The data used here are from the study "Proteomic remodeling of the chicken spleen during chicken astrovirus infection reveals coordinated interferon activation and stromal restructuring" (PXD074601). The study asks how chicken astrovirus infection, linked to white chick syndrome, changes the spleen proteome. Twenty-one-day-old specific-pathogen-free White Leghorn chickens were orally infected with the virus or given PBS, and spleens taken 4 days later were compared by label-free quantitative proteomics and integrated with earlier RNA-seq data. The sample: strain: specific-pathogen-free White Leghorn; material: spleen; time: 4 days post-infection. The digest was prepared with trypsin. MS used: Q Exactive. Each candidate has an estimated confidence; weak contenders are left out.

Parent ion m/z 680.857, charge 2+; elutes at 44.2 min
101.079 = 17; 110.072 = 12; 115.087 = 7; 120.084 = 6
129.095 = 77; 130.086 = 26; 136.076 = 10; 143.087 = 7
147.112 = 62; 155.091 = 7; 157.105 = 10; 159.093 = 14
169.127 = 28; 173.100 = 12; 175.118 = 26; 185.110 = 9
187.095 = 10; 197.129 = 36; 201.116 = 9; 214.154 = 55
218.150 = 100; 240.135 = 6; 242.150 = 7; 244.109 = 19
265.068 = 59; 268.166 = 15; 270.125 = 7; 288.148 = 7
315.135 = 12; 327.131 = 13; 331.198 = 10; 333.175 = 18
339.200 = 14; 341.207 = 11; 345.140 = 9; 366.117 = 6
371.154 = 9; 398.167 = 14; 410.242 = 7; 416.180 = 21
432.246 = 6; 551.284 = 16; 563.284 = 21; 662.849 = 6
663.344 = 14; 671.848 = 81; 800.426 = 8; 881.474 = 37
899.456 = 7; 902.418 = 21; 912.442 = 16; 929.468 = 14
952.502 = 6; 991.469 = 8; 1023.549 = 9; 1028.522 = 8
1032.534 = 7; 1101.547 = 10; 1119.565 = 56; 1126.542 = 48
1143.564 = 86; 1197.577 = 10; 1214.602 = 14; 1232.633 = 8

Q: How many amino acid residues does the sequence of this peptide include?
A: The peptide is 12 residues long.

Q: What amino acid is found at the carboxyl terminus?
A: K (lysine).

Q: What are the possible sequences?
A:
- QISSLRDEVDAK	99%

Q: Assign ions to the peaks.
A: 130.086: y1-17; 147.112: y1; 214.154: a2; 218.150: y2; 242.150: b2; 333.175: y3; 432.246: y4; 551.284: y10-18^2; 563.284: b10-18^2; 671.848: prec-18^2; 800.426: b7; 912.442: b8-17; 929.468: b8; 1032.534: y9; 1101.547: y10-18; 1119.565: y10; 1126.542: b10-17; 1143.564: b10; 1197.577: b11-17; 1214.602: b11